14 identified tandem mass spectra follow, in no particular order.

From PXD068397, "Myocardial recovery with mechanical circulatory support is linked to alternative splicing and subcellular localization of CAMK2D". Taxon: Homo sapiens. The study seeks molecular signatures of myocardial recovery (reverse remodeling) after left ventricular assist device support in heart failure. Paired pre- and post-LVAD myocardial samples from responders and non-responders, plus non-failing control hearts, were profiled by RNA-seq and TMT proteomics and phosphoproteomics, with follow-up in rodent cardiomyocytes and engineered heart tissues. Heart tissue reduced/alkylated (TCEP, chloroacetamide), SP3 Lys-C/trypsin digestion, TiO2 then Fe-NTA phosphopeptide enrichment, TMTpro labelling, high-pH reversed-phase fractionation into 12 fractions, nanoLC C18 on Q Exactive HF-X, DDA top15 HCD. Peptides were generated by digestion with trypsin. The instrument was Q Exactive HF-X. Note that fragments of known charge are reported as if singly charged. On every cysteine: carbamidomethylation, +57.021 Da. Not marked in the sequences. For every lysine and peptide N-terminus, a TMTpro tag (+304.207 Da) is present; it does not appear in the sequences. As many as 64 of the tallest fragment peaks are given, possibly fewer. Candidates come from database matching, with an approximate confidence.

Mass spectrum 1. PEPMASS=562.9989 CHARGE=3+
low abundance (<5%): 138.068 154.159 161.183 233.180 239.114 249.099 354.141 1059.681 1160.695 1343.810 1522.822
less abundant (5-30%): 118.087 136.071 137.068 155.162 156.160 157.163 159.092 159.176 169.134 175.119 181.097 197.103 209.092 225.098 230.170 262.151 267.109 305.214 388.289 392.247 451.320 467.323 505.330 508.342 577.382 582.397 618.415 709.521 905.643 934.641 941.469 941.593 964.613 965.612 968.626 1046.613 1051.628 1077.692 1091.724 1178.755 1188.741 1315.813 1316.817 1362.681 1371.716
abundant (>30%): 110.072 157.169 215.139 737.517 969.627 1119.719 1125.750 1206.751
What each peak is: 118.087 (y1 +V); 215.139 (y2 +P); 737.517 (b1 +K); 467.323 (b3²⁺ +PV); 1119.719 (b4 +W); 1206.751 (b5 +S); 1343.810 (b6 +H); 1188.741 (b5-H2O); 709.521 (a1); 905.643 (a3); 1091.724 (a4); 1178.755 (a5); 1315.813 (a6); 354.141 (internal SHE); 110.072 (immonium H); 159.092 (immonium W); 305.214 (whole tag)
Likeliest peptide: KPVWSHEPV
How sure: 99%

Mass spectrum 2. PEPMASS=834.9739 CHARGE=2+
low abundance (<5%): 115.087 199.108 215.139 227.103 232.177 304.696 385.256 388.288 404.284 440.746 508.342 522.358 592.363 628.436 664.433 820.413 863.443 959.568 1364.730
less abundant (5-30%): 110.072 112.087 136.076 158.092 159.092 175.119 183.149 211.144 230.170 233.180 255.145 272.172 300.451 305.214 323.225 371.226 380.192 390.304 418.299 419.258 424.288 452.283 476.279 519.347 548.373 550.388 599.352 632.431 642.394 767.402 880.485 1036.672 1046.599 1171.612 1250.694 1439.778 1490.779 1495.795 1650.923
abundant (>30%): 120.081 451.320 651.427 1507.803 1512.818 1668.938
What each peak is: 175.119 (y1 +R); 272.172 (y2 +P); 385.256 (y3 +I); 642.394 (y6 +SGL); 959.568 (y9 +GLF); 1046.599 (y10 +S); 1250.694 (y12 +GF); 419.258 (b1 +N); 476.279 (b2 +G); 767.402 (b5 +FSG); 880.485 (b6 +L); 1171.612 (b9 +FSG); 158.092 (y1-NH3); 255.145 (y2-NH3); 1668.938 (parent); 112.087 (immonium R-NH3); 120.081 (immonium F); 305.214 (whole tag)
Likeliest peptide: NGFSGLFSGLIPR
How sure: 99%

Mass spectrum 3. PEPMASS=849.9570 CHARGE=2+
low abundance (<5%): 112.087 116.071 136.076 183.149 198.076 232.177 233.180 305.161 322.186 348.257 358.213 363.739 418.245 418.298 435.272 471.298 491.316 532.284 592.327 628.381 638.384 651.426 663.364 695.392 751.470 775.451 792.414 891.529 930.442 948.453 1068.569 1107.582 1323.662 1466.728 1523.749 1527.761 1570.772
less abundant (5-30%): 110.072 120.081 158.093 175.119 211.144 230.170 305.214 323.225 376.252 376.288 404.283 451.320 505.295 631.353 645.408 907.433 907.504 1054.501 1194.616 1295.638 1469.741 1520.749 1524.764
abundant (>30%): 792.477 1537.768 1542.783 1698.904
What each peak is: 175.119 (y1 +R); 322.186 (y2 +F); 435.272 (y3 +L); 645.408 (y5 +PI); 792.477 (y6 +F); 907.504 (y7 +D); 1107.582 (y9 +AE); 1194.616 (y10 +S); 1323.662 (y11 +E); 376.252 (b1 +A); 505.295 (b2 +E); 592.327 (b3 +S); 663.364 (b4 +A); 792.414 (b5 +E); 907.433 (b6 +D); 1054.501 (b7 +F); 158.093 (y1-NH3); 305.161 (y2-NH3); 418.245 (y3-NH3); 628.381 (y5-NH3); 775.451 (y6-NH3); 348.257 (a1); 1698.904 (parent); 358.213 (internal FPI); 471.298 (internal FPIL); 112.087 (immonium R-NH3); 120.081 (immonium F); 305.214 (whole tag)
Likeliest peptide: AESAEDFPILFR
How sure: 99%

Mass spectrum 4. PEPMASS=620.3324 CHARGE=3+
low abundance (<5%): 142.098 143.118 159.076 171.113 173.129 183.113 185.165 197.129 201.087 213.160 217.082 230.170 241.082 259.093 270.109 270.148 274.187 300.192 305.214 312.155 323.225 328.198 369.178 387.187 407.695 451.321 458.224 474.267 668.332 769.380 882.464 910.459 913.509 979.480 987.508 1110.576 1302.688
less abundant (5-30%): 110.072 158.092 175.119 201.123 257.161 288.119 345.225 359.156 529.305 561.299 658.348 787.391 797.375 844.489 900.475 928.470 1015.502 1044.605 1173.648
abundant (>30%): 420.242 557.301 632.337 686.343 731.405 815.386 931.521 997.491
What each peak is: 175.119 (y1 +R); 274.187 (y2 +V); 345.225 (y3 +A); 474.267 (y4 +E); 561.299 (y5 +S); 632.337 (y6 +A); 731.405 (y7 +V); 844.489 (y8 +L); 931.521 (y9 +S); 1044.605 (y10 +L); 1173.648 (y11 +E); 1302.688 (y12 +E); 420.242 (b1 +D); 557.301 (b2 +H); 686.343 (b3 +E); 815.386 (b4 +E); 928.470 (b5 +L); 1015.502 (b6 +S); 158.092 (y1-NH3); 257.161 (y2-NH3); 328.198 (y3-NH3); 913.509 (y9-H2O); 270.148 (b2-H2O²⁺); 668.332 (b3-H2O); 797.375 (b4-H2O); 910.459 (b5-H2O); 997.491 (b6-H2O); 1110.576 (b7-H2O); 529.305 (a2); 658.348 (a3); 787.391 (a4); 900.475 (a5); 987.508 (a6); 143.118 (internal VA-CO); 159.076 (internal AS); 171.113 (internal VA); 173.129 (internal LS-CO); 183.113 (internal LS-H2O); 185.165 (internal LV-CO); 201.087 (internal EA); 201.123 (internal LS); 213.160 (internal LV); 217.082 (internal SE); 241.082 (internal EE-H2O); 259.093 (internal EE); 270.109 (internal ASE-H2O); 288.119 (internal ASE); 300.192 (internal SLV); 359.156 (internal ASEA); 387.187 (internal VASE); 110.072 (immonium H); 305.214 (whole tag)
Likeliest peptide: DHEELSLVASEAVR
How sure: 99%

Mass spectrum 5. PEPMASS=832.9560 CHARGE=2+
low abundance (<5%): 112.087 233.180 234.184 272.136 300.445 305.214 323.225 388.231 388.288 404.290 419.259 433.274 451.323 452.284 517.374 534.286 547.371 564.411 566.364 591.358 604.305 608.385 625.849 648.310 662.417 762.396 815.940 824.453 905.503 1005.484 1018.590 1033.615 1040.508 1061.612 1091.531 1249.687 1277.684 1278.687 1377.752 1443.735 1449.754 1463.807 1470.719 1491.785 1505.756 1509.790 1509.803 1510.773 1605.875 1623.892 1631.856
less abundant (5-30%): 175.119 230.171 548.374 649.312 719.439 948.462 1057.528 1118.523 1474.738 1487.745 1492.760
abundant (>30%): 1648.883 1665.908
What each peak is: 175.119 (y1 +R); 388.231 (y3 +VN); 604.305 (y5 +SE); 1057.528 (y9); 452.284 (b1 +F); 608.385 (b2 +R); 1061.612 (b6); 1277.684 (b8 +SE); 272.136 (y2-NH3); 1040.508 (y9-NH3); 591.358 (b2-NH3); 1033.615 (a6); 1249.687 (a8); 112.087 (immonium R-NH3); 305.214 (whole tag); 1278.687 (b8 M+1)
Likeliest peptide: FRPLNESEVNR
How sure: 90%

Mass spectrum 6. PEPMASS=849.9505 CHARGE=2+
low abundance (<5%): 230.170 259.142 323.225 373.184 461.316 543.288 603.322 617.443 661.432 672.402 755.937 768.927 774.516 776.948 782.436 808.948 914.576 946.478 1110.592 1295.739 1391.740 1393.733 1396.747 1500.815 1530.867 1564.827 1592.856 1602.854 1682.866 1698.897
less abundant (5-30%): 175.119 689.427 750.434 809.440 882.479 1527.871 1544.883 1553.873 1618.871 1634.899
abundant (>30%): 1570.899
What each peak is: 175.119 (y1 +R); 603.322 (y5); 461.316 (b1 +R); 689.427 (b3 +LD); 259.142 (y2-NH3); 373.184 (y3-NH3); 946.478 (y8-CH4SO); 672.402 (b3-NH3); 661.432 (a3); 1698.897 (parent)
Likeliest peptide: RLDLM[Oxidation]M[Oxidation]NVNTR
How sure: 90%

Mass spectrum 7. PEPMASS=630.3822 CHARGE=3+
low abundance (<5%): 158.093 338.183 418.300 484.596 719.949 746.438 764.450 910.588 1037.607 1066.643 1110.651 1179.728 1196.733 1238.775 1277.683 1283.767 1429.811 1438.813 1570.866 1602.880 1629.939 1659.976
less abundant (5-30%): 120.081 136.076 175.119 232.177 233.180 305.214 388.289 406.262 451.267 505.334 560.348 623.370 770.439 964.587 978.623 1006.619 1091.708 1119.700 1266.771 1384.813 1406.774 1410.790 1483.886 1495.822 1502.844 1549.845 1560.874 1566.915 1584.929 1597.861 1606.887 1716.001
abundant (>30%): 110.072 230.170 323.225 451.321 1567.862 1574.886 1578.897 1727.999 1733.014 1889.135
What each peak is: 175.119 (y1 +R); 338.183 (y2 +Y); 451.267 (y3 +L); 1196.733 (y7); 1283.767 (y8 +S); 1384.813 (y9 +T); 1483.886 (y10 +V); 406.262 (b1 +T); 505.334 (b2 +V); 764.450 (b5 +TSA); 719.949 (b8²⁺ +LKE); 158.093 (y1-NH3); 746.438 (b5-H2O); 1889.135 (parent); 136.076 (immonium Y); 305.214 (whole tag)
Likeliest peptide: TVTSALKELYR
How sure: 90%

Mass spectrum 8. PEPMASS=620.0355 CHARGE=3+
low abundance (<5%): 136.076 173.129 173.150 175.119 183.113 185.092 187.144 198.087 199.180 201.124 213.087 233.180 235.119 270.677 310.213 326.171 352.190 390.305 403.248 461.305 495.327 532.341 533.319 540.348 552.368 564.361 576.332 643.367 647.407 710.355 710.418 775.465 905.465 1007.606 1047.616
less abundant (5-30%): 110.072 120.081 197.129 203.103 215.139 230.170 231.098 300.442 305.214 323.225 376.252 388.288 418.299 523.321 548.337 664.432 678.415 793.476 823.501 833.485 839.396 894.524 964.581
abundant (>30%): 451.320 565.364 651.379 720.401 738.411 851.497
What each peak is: 451.320 (y1 +K); 565.364 (y2 +N); 664.432 (y3 +V); 793.476 (y4 +E); 894.524 (y5 +T); 1007.606 (y6 +L); 403.248 (y8³⁺ +SL); 376.252 (b1 +A); 523.321 (b2 +F); 651.379 (b3 +Q); 738.411 (b4 +S); 851.497 (b5 +L); 964.581 (b6 +L); 548.337 (y2-NH3); 647.407 (y3-NH3); 775.465 (y4-H2O); 720.401 (b4-H2O); 833.485 (b5-H2O); 1047.616 (b7-H2O); 495.327 (a2); 710.418 (a4); 823.501 (a5); 173.129 (internal SL-CO); 183.113 (internal SL-H2O); 187.144 (internal LT-CO); 197.129 (internal LT-H2O); 201.124 (internal SL); 203.103 (internal TE-CO); 213.087 (internal TE-H2O); 215.139 (internal LT); 231.098 (internal TE); 120.081 (immonium F); 305.214 (whole tag)
Likeliest peptide: AFQSLLTEVNK
How sure: 99%

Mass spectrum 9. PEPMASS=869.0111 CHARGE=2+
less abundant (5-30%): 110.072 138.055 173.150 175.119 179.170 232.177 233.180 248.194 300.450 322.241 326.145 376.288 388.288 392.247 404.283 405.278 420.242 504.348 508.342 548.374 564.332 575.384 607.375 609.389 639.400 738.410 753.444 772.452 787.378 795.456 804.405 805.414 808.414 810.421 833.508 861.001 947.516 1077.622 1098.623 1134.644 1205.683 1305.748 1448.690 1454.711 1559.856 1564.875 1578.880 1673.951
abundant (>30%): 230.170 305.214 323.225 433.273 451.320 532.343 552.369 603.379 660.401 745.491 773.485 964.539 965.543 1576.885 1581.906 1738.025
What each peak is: 451.320 (y1 +K); 552.369 (y2 +T); 639.400 (y3 +S); 753.444 (y4 +N); 964.539 (y6 +PN); 1077.622 (y7 +L); 1134.644 (y8 +G); 1205.683 (y9 +A); 433.273 (b1 +Q); 532.343 (b2 +V); 603.379 (b3 +A); 660.401 (b4 +G); 773.485 (b5 +L); 1098.623 (b8 +PNN); 947.516 (y6-NH3); 405.278 (a1); 504.348 (a2); 575.384 (a3); 745.491 (a5); 326.145 (internal PNN); 305.214 (whole tag); 965.543 (y6 M+1)
Likeliest peptide: QVAGLPNNSTK
How sure: 99%

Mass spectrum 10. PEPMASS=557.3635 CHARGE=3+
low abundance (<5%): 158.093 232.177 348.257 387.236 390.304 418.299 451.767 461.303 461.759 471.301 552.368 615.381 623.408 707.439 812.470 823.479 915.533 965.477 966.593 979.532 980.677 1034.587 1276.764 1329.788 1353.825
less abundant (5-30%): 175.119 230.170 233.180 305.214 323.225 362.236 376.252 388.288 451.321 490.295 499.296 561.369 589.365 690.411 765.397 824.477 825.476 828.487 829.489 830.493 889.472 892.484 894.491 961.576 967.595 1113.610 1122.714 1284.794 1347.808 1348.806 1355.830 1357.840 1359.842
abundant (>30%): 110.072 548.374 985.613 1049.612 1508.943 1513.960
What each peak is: 451.321 (y1 +K); 548.374 (y2 +P); 980.677 (y3 +K); 376.252 (b1 +A); 490.295 (b2 +N); 589.365 (b3 +V); 690.411 (b4 +T); 1122.714 (b5 +K); 348.257 (a1); 561.369 (a3); 305.214 (whole tag)
Likeliest peptide: ANVTKPK
How sure: 99%

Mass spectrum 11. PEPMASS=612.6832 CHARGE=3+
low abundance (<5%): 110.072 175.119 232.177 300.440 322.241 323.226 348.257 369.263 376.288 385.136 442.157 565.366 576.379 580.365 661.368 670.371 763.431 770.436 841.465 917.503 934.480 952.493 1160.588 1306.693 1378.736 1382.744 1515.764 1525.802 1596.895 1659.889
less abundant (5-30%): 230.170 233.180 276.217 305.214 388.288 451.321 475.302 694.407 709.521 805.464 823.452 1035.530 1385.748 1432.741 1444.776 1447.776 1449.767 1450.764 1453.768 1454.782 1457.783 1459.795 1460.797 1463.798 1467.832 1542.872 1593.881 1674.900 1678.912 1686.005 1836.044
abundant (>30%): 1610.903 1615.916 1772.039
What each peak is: 451.321 (y1 +K); 580.365 (y2 +E); 694.407 (y3 +N); 823.452 (y4 +E); 952.493 (y5 +E); 369.263 (b1²⁺ +K); 934.480 (y5-H2O); 1035.530 (y6-CH4SO); 709.521 (a1); 1836.044 (parent); 305.214 (whole tag)
Likeliest peptide: KM[Oxidation]EENEK
How sure: 90%

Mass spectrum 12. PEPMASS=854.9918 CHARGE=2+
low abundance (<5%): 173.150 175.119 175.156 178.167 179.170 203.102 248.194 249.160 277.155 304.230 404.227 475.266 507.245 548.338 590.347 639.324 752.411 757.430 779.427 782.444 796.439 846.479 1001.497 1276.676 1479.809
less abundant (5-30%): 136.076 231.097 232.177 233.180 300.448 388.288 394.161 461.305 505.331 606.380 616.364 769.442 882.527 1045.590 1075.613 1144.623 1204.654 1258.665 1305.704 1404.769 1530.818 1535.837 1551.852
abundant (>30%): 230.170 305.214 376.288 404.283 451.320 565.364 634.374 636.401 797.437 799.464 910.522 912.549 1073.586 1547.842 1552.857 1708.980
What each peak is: 451.320 (y1 +K); 565.364 (y2 +N); 636.401 (y3 +A); 799.464 (y4 +Y); 912.549 (y5 +L); 1075.613 (y6 +Y); 1204.654 (y7 +E); 1305.704 (y8 +T); 404.283 (b1 +V); 505.331 (b2 +T); 634.374 (b3 +E); 797.437 (b4 +Y); 910.522 (b5 +L); 1073.586 (b6 +Y); 1144.623 (b7 +A); 1258.665 (b8 +N); 548.338 (y2-NH3); 782.444 (y4-NH3); 616.364 (b3-H2O); 779.427 (b4-H2O); 376.288 (a1); 606.380 (a3); 769.442 (a4); 882.527 (a5); 1045.590 (a6); 846.479 (parent-NH3²⁺); 1708.980 (parent); 203.102 (internal TE-CO); 231.097 (internal TE); 249.160 (internal YL-CO); 277.155 (internal YL); 394.161 (internal TEY); 507.245 (internal TEYL); 136.076 (immonium Y); 305.214 (whole tag)
Likeliest peptide: VTEYLYANK
How sure: 99%

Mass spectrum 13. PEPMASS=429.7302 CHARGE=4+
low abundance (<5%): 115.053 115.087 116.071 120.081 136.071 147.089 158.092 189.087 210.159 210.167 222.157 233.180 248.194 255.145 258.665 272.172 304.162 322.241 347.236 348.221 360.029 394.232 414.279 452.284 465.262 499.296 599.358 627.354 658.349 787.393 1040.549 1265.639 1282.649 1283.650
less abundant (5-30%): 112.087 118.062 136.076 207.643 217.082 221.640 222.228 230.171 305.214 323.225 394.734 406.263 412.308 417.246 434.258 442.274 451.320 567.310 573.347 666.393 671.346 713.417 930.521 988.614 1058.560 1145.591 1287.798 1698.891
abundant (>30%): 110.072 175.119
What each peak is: 175.119 (y1 +R); 304.162 (y2 +E); 417.246 (y3 +L); 573.347 (y4 +R); 465.262 (y7²⁺ +LQD); 1058.560 (y8 +E); 1145.591 (y9 +S); 1282.649 (y10 +H); 434.258 (b1 +E); 658.349 (b3 +HS); 787.393 (b4 +E); 158.092 (y1-NH3); 671.346 (y5-NH3); 1040.549 (y8-H2O); 406.263 (a1); 189.087 (internal SE-CO); 217.082 (internal SE); 110.072 (immonium H); 112.087 (immonium R-NH3); 305.214 (whole tag); 1283.650 (y10 M+1)
Likeliest peptide: EHSELQDRLER
How sure: 99%

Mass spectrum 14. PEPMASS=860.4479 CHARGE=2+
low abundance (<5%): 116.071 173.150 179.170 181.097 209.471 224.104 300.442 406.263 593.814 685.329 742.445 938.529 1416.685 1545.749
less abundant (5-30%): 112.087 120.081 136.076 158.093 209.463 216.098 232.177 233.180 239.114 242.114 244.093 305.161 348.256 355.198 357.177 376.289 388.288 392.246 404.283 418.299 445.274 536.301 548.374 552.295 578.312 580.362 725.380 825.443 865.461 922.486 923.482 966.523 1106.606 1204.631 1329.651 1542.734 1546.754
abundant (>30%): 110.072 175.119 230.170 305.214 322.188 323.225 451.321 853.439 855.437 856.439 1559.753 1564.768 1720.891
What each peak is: 175.119 (y1 +R); 322.188 (y2 +F); 685.329 (y5 +AYE); 855.437 (y7 +GI); 392.246 (b1 +S); 536.301 (b3 +SG); 865.461 (b6 +LTD); 922.486 (b7 +G); 1106.606 (b9 +IA); 158.093 (y1-NH3); 305.161 (y2-NH3); 357.177 (internal DGIA); 112.087 (immonium R-NH3); 120.081 (immonium F); 136.076 (immonium Y); 305.214 (whole tag)
Likeliest peptide: SSGLTDGIAYEFR
How sure: 99%